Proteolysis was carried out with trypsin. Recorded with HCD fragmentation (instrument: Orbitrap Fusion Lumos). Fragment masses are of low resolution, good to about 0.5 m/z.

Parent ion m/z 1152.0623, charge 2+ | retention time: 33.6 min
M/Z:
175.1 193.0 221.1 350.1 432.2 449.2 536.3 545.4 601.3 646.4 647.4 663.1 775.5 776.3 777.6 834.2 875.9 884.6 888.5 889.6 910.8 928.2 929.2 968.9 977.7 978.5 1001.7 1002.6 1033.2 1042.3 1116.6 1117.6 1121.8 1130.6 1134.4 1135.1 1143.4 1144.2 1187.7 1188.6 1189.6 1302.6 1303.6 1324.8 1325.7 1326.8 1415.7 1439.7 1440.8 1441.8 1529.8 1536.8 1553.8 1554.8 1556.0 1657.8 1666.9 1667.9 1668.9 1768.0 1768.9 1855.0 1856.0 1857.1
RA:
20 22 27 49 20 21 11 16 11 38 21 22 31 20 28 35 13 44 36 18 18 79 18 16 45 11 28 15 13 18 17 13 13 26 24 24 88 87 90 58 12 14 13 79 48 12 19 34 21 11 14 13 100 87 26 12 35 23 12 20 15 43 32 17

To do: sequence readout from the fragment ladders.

The precursor, m/z 1152.0623 with charge state 2+, has neutral mass 2302.110 Da.

y ions in order from the C-terminus, measured from water plus a proton (19.018):
y1 175.1: +156.1 = R
y3 432.2: +257.1 = perhaps A + W, or C(+57.02) + P, or E + K/Q, or R + T (order unknown)
y4 545.4: +113.2 = L/I
y5 646.4: +101.0 = T
y6 775.5: +129.1 = E
y7 888.5: +113.0 = L/I
y8 1001.7: +113.2 = L/I
y9 1130.6: +128.9 = E
y10 1187.7: +57.1 = G
y11 1324.8: +137.1 = H
y12 1439.7: +114.9 = D
y13 1553.8: +114.1 = N
y14 1666.9: +113.1 = L/I
y15 1768.0: +101.1 = T
y16 1855.0: +87.0 = S
Step from the final y ion to the whole peptide (MH+): 448.1 = an unassigned stretch

Reading the b ions from the N-terminus, with a proton (1.007) as the start:
b2 221.1: +220.1 = perhaps G + Y (order unknown)
b3 350.1: +129.0 = E
b4 449.2: +99.1 = V
b5 536.3: +87.1 = S
b? 1116.6: +580.3 = an unassigned stretch
b? 1302.6: +186.0 = perhaps W, or A + D, or E + G, or S + V (order unknown)
b? 1415.7: +113.1 = L/I
b? 1657.8: +242.1 = perhaps E + L/I, or K/Q + N (order unknown)

The steps fix [220.1]EVSTLNDHGELLETL[257.1]R, where a mass stands for residues that they leave open. L is written for L/I.

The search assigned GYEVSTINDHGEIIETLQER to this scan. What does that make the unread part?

220.1: GY, 220.085 by calculation
257.1: QE, 257.101 by calculation
The peptide's calculated mass is 2302.108 Da.

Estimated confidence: almost certain, 99%
Labelled peaks:
mz,ion
175.1,y1
193.0,a2
221.1,b2
350.1,b3
432.2,y3
449.2,b4
536.3,b5
545.4,y4
646.4,y5
663.1,y11^2+
775.5,y6
776.3,y6 isotope
777.6,y13^2+
834.2,y14^2+
884.6,y15^2+
888.5,y7
889.6,y7 isotope
928.2,y16^2+
977.7,y17^2+
1001.7,y8
1002.6,y8 isotope
1033.2,y18-18^2+
1042.3,y18^2+
1116.6,b10
1117.6,b10 isotope
1130.6,y9
1143.4,parent-18^2+
1187.7,y10
1188.6,y10 isotope
1302.6,b12
1303.6,b12 isotope
1324.8,y11
1325.7,y11 isotope
1415.7,b13
1439.7,y12
1440.8,y12 isotope
1536.8,y13-17
1553.8,y13
1554.8,y13 isotope
1657.8,b15
1666.9,y14
1667.9,y14 isotope
1768.0,y15
1768.9,y15 isotope
1855.0,y16
1856.0,y16 isotope